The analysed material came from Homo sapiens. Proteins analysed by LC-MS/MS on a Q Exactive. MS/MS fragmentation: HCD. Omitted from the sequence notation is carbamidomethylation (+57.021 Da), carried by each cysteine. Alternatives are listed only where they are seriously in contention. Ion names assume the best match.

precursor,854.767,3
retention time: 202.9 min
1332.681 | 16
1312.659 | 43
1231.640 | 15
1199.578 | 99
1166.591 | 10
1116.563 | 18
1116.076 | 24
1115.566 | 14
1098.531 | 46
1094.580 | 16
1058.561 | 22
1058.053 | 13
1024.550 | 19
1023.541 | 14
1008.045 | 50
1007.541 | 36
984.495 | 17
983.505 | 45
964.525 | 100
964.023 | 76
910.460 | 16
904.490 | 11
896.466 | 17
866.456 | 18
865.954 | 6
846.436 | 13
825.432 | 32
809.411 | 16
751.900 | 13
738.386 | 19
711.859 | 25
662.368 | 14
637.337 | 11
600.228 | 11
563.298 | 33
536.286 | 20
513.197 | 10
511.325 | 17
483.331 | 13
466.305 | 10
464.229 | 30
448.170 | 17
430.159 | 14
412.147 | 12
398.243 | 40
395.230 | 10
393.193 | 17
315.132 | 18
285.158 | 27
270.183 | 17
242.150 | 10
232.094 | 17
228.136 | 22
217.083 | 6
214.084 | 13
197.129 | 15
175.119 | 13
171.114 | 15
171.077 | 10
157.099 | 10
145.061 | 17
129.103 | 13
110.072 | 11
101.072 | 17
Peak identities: 175.119 y1, 536.286 y4, 637.337 y5, 738.386 y6, 809.411 y7, 910.460 y8, 1023.541 y9, 1094.580 y10, 1231.640 y11, 1332.681 y12, 751.900 y14++, 865.954 y16++, 964.023 y18++, 1007.541 y19++, 1058.053 y20++, 1115.566 y21++, 145.061 b2, 232.094 b3, 448.170 b5, 214.084 b3-H2O, 315.132 b4-H2O, 430.159 b5-H2O, 110.072 H immonium, 964.525 y18++ 13C, 1008.045 y19++ 13C, 1058.561 y20++ 13C, 1116.076 y21++ 13C
Candidate sequences:
#1 SGSTDTSPVIDAVTHALTATTPYTR	0.99
Mods: none
Elemental formula: C109H176N30O41
Theoretical neutral mass: 2561.2609 Da
Backbone bonds with an ion: 18 of 24
Source protein: D-beta-hydroxybutyrate dehydrogenase, mitochondrial (BDH1, Q02338)
Species: Homo sapiens
Precursor neutral mass: 2561.279 Da